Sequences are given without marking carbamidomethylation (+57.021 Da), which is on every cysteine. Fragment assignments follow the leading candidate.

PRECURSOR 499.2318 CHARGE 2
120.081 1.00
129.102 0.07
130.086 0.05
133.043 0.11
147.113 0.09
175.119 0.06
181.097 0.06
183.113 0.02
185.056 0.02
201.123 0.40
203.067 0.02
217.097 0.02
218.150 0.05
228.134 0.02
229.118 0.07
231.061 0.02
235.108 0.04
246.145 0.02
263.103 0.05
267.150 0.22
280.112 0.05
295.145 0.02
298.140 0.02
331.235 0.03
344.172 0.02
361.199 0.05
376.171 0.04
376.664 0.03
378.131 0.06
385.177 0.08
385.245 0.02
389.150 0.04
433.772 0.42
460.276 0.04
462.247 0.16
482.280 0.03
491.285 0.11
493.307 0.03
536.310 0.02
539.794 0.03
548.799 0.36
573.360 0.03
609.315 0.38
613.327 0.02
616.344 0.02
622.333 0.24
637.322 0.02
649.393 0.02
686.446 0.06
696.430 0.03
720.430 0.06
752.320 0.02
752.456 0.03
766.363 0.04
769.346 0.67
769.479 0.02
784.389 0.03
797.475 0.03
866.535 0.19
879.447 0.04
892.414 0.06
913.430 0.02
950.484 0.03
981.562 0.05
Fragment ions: 120.08 -> immonium F | 769.35 -> y5 | 201.12 -> a2 | 609.32 -> y4 | 462.25 -> y3 | 133.04 -> immonium C(cam) | 385.18 -> y5²⁺ | 229.12 -> b2 | 175.12 -> y1 | 361.20 -> y2 | 389.15 -> b3 | 376.17 -> y5-H2O²⁺ | 376.66 -> y5-NH3²⁺ | 752.32 -> y5-NH3 | 344.17 -> y2-NH3
Candidate sequences:
* DLCFTWR | high, 99%
Molecular formula: C45H64N12O12S
Monoisotopic mass: 996.4487 Da
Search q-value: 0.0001
Measured neutral mass: 996.449 Da
Order taken from the database: D1-L2

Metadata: The biological source of the sample is Homo sapiens. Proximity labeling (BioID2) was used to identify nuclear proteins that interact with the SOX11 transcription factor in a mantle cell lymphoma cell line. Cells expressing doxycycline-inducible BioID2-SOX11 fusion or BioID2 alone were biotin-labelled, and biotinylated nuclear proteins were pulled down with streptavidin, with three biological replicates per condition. Sample details: strain: JVM2; material: nuclear protein extract; genotype: BioID2 only (control); treatment: doxycycline 0.1 ug/mL and biotin 50 uM; time: 24 h; extract: streptavidin pull-down of biotinylated proteins. The protease used was trypsin. Mass spectrometer Orbitrap Fusion Lumos, fragmentation HCD.